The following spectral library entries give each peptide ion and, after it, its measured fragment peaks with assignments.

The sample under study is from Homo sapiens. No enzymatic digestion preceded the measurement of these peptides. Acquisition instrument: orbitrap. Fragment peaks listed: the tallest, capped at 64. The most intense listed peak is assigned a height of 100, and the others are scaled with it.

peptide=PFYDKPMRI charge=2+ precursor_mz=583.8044
84.044,21
84.081,14 imm(K-NH3)
86.097,100 imm(L/I)
101.071,18
104.522,3
110.071,17
116.070,7
119.049,3
120.081,47 imm(F)
129.102,40
136.076,75 imm(Y)
149.977,7
161.092,20
165.055,40
171.076,4
182.081,71
189.087,5
217.133,43 a2+
220.247,3
220.267,5
230.148,6
233.130,20
235.145,4
245.128,27 b2+
247.432,3
249.159,3
265.116,4
267.108,7
269.161,4
277.152,3
295.163,12
310.174,6
315.709,3
408.192,5 b3+
436.207,4
452.223,4
461.747,4 y7++
494.237,5
497.205,7
515.223,7
516.296,25 y4+
523.218,7 b4+
526.776,20
527.267,22
535.281,6 y8++
596.261,6
614.224,6
644.266,34
644.388,43 y5+
724.319,8
743.336,37
744.327,10
759.413,19 y6+
760.369,16
774.406,5
777.420,16
789.378,7
809.391,7
840.337,5
871.394,65
906.465,7
922.479,44 y7+
984.483,6
1069.541,24 y8+
Probability correct: 99%

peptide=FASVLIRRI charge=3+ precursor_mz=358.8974
86.097,13 imm(L/I)
110.071,2
120.081,100 imm(F)
129.103,1
136.076,7
159.076,1 int AS
159.113,7
175.119,2
191.118,14 a2+
205.100,2
207.113,1
217.894,2
219.113,3 b2+
240.134,3
279.199,1 y4++
314.855,9
328.731,2
330.850,9
335.741,1 y5++
335.855,3
373.206,4
385.274,2 y6++
398.763,3
427.279,2 y3-NH3+
488.320,2
540.361,8 y4-NH3+
653.443,12 y5-NH3+
715.451,2
743.487,46
752.512,1 y6-NH3+
814.525,59
856.571,57 y7+
909.599,7 y8-H2O+
927.609,83 y8+
Probability correct: 99%

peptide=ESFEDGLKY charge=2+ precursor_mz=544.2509
84.045,17 imm(E-H2O)
84.081,22 imm(K-NH3)
86.097,32 imm(L/I)
101.071,10
102.055,20 a1+
110.071,3
120.081,100 imm(F)
126.055,5
127.086,8
129.066,2
129.102,82
132.101,5
136.076,30 imm(Y)
155.081,7
165.054,15
171.076,7
181.060,2
182.081,25 y1+
189.087,8 a2+
199.072,9 b2-H2O+
207.113,7
212.102,4
217.081,5 b2+
220.043,2
237.124,4
242.186,3 int LK
243.133,7
247.107,2
249.123,7 int FE-CO
263.139,19
277.118,12 int FE
286.137,2 int DGL
297.192,6
300.134,8
302.099,5 int EDG
310.176,26 y2+
328.128,4
339.240,2
346.137,7 b3-H2O+
369.180,3
387.186,3
392.142,3 int FED
397.658,2
415.178,3
449.165,3 int FEDG
475.178,2 b4-H2O+
480.281,15 y4+
515.295,2
534.257,2
595.308,18 y5+
647.218,2
706.336,9 y6-H2O+
724.355,15 y6+
725.348,2
727.384,2
761.406,4
762.414,13
798.459,3
801.424,2
810.379,2
826.461,4
871.406,12
932.516,12
958.448,2 y8+
Probability correct: 99%